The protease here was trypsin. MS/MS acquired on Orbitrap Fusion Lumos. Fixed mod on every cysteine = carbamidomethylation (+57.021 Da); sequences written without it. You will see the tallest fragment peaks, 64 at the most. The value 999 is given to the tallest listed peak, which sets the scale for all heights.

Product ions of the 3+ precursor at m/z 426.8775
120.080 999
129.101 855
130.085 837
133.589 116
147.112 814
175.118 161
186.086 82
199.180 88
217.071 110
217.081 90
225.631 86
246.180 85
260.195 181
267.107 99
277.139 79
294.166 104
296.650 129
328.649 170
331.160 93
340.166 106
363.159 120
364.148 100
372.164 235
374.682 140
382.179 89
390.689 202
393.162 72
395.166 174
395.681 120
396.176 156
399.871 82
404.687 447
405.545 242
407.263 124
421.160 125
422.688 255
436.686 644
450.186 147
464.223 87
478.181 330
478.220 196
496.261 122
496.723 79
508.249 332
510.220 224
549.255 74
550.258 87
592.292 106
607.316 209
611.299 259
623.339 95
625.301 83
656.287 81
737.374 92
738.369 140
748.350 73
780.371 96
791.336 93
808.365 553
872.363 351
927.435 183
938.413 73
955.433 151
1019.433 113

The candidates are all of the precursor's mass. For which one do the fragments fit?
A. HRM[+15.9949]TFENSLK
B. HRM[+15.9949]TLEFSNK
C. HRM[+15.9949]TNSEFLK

Answer: C (HRM[+15.9949]TNSEFLK).

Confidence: confident
Matched peaks: 120.080 [immonium F], 129.101 [y1-H2O], 130.085 [y1-NH3], 147.112 [y1], 217.081 [internal SE], 260.195 [y2], 277.139 [b2-NH3], 294.166 [b2], 328.649 [b5 2+], 363.159 [b6-H2O 2+], 364.148 [internal SEF], 372.164 [b6 2+], 405.545 [parent-CH4SO 3+], 407.263 [y3], 436.686 [b7 2+], 510.220 [b8 2+], 592.292 [b5-CH4SO], 623.339 [y5], 656.287 [b5], 737.374 [y6], 808.365 [b7-CH4SO], 872.363 [b7], 955.433 [b8-CH4SO], 1019.433 [b8]